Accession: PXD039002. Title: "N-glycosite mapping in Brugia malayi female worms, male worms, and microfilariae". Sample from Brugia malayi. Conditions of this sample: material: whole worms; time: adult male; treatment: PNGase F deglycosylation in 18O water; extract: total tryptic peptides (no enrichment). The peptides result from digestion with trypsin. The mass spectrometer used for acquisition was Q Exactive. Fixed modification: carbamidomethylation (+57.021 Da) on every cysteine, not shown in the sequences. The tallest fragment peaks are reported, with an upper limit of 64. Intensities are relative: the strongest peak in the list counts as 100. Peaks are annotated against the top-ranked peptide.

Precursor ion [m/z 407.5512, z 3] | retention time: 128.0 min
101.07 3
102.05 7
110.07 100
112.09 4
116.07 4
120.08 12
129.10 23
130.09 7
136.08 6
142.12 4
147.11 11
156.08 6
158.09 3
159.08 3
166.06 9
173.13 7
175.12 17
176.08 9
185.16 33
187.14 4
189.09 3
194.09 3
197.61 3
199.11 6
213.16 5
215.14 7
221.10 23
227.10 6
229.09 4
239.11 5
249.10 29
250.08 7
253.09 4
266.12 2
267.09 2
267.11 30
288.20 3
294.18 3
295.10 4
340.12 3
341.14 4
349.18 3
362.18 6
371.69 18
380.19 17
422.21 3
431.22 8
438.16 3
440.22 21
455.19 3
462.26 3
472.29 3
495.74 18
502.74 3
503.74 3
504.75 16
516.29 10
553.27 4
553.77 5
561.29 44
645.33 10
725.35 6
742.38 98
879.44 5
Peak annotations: 175.12 = y1 +R | 288.20 = y2 +L | 516.29 = y4 +NN | 645.33 = y5 +E | 742.38 = y6 +P | 371.69 = y6(2+) | 879.44 = y7 +H | 440.22 = y7(2+) | 504.75 = y8(2+) +E | 561.29 = y9(2+) +I | 213.16 = b2 +VI | 158.09 = y1-17 | 725.35 = y6-17 | 431.22 = y7-18(2+) | 495.74 = y8-18(2+) | 185.16 = a2 | 199.11 = internal-PE-28 | 227.10 = internal-PE | 229.09 = internal-NN | 239.11 = internal-EH-28 | 249.10 = internal-EH-18 | 267.11 = internal-EH | 341.14 = internal-PEN | 362.18 = internal-IEH-18 | 380.19 = internal-IEH | 455.19 = internal-PENN | 102.05 = Imm-E | 110.07 = Imm-H | 112.09 = Imm-R-17
Match: VIEHPENNLR (0.99)
PTMs: none; Formula: C52H85N17O17; Monoisotopic mass: 1219.6309 Da; Error: +0.7 ppm; Intensity explained: 73%; Cleavages seen: 8 of 9; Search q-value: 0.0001; Observed mass: 1219.632 Da